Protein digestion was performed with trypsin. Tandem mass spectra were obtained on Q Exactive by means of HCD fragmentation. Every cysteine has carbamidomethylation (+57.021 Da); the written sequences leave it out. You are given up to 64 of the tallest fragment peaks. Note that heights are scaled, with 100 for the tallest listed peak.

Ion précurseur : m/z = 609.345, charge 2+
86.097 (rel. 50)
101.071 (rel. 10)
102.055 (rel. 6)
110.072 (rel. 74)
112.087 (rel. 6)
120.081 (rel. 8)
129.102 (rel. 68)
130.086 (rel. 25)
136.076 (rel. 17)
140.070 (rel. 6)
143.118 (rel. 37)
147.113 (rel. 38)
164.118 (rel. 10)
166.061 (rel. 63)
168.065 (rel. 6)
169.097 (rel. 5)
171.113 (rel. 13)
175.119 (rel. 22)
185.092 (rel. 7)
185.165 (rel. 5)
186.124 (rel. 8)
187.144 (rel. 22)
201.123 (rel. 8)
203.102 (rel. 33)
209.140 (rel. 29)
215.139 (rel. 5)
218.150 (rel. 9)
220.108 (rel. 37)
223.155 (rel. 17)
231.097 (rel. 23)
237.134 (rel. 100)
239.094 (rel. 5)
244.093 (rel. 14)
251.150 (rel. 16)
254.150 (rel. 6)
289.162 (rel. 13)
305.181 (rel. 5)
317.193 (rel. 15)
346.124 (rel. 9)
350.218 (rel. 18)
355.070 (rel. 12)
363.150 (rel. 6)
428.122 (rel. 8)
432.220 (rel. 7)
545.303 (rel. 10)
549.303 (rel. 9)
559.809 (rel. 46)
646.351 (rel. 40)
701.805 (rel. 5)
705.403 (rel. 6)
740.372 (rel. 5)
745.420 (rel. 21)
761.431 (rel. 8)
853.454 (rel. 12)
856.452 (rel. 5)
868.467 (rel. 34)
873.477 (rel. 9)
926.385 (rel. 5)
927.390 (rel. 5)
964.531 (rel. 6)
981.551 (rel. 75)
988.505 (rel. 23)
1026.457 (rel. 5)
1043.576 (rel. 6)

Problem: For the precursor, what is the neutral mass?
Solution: By the relation M = (m/z − 1.00728) × 2, M is 1216.675 Da.

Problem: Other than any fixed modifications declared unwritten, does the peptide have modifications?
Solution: No modifications to list.

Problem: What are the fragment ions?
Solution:
147.113	y1 +K
218.150	y2 +A
305.181	y3 +S
549.303	y5 +PF
705.403	y6 +R
868.467	y7 +Y
981.551	y8 +L
559.809	y9^2+ +H
237.134	b2 +VH
350.218	b3 +L
129.102	y1-18
130.086	y1-17
201.123	y2-17
964.531	y8-17
209.140	a2
223.155	int(HL-28)
251.150	int(HL)
86.097	imm L/I
110.072	imm H
112.087	imm R-17
120.081	imm F
136.076	imm Y

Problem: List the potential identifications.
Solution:
#1 VHLYRPFSAK, confident

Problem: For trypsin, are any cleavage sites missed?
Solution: No.

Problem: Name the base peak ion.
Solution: You are looking at b2 at m/z 237.134, which corresponds to the first 2 residues (VH), charge 1+.

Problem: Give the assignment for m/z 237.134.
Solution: You are looking at b2 at m/z 237.134, which corresponds to the first 2 residues (VH), charge 1+.

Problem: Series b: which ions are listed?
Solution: b2 and b3.